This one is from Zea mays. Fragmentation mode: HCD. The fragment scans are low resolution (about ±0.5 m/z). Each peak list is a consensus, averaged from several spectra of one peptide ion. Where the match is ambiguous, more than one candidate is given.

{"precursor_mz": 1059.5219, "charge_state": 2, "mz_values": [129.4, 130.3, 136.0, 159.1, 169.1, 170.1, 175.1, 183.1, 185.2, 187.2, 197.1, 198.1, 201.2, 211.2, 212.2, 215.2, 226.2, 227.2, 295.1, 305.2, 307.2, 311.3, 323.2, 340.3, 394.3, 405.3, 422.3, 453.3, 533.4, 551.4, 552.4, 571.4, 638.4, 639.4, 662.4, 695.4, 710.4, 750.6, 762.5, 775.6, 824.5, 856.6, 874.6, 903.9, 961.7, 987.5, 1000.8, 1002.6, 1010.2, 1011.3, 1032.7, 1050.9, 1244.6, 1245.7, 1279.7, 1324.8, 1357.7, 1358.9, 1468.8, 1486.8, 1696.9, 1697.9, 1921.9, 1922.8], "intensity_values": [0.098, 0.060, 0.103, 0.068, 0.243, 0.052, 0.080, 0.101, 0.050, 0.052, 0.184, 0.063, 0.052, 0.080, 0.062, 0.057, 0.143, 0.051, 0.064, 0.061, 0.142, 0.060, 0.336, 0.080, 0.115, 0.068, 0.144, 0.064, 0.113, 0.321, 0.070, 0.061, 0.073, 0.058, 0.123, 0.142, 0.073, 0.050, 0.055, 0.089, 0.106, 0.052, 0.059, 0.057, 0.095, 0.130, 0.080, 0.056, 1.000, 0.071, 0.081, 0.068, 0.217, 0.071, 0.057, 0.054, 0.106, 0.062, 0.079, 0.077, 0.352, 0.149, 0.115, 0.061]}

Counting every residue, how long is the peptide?
The peptide is 18 residues long.

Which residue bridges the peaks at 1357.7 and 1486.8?
The gap equals 129.1 and corresponds to glutamate (E), which has a residue mass of 129.0.

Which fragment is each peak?
1010.2,y17^2
1696.9,y14
551.4,y4
169.1,a2
1244.6,y10
197.1,b2
1697.9,y14 M+1
422.3,b4
695.4,y6
307.2,y2
987.5,y8
394.3,a4
1921.9,y16
533.4,y4-18
1357.7,y11
824.5,y7
136.0,Imm-Y
961.7,y16^2
1032.7,a9
1468.8,y12-18
1486.8,y12
638.4,y5
1245.7,y10 M+1
552.4,y4 M+1
405.3,b4-17
159.1,Imm-W
1922.8,y16 M+1
874.6,b8
856.6,b8-18

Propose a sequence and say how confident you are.
1. VPPQPIEIWAYEGSPFC[Carbamidomethyl]K (99%)

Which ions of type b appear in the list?
b2, b4 and b8.

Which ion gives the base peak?
That peak, m/z 1010.2, is y17^2: the last 17 residues (PPQPIEIWAYEGSPFCK), charge 2+.

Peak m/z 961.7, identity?
That peak, m/z 961.7, is y16^2: the last 16 residues (PQPIEIWAYEGSPFCK), charge 2+.

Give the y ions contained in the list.
y2, y4, y5, y6, y7, y8, y10, y11, y12, y14, y16 and y17.